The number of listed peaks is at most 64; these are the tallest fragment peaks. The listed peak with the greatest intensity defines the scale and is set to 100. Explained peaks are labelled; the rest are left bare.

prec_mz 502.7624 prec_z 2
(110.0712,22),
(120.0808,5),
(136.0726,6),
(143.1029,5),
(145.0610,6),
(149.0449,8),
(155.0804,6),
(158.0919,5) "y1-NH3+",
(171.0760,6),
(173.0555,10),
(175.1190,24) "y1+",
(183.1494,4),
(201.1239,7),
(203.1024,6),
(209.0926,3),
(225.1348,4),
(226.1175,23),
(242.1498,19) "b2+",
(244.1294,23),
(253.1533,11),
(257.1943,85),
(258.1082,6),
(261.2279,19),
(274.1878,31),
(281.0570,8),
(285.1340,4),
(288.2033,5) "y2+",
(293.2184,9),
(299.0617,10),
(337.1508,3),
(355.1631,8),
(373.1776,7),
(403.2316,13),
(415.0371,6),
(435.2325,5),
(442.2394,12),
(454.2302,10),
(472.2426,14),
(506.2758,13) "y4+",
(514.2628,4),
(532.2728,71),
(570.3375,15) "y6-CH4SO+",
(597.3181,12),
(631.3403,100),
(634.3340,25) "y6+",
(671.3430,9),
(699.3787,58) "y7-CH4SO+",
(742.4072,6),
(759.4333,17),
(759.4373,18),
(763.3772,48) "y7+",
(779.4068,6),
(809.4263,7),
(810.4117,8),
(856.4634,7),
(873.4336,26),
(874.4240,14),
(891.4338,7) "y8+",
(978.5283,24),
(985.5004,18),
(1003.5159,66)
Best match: IQEGAAM[+15.9949]IR (99%)
Modifications: oxidation on M7; Formula: C41H73N13O14S; Calculated monoisotopic mass: 1003.5121 Da; Matched intensity: 21%; Bonds covered: 6 of 8; Observed mass: 1003.510 Da

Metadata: Proteins were proteolysed with trypsin.